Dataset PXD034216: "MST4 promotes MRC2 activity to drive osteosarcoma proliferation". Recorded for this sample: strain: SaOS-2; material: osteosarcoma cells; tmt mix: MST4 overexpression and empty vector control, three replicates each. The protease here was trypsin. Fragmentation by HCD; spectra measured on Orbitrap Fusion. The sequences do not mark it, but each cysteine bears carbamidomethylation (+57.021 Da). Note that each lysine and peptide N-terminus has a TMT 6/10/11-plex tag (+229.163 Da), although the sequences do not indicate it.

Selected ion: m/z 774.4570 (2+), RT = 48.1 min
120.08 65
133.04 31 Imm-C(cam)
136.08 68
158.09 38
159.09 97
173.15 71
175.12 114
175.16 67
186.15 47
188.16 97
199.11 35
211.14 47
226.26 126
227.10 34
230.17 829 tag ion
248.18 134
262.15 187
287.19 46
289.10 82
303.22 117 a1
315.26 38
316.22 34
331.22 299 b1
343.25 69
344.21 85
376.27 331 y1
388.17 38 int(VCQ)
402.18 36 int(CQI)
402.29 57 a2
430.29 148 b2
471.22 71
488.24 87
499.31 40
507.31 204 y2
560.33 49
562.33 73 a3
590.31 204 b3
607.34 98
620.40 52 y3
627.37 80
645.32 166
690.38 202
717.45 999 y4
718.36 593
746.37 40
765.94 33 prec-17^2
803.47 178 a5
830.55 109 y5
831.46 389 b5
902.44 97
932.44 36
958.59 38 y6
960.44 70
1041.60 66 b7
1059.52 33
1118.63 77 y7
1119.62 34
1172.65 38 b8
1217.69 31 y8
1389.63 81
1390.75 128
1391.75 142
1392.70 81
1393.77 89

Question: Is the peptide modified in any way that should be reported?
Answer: No, none.

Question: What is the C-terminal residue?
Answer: K = lysine.

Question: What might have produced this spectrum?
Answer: {"TVCQIPLMK": "high"}

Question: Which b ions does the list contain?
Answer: b1, b2, b3, b5, b7 and b8.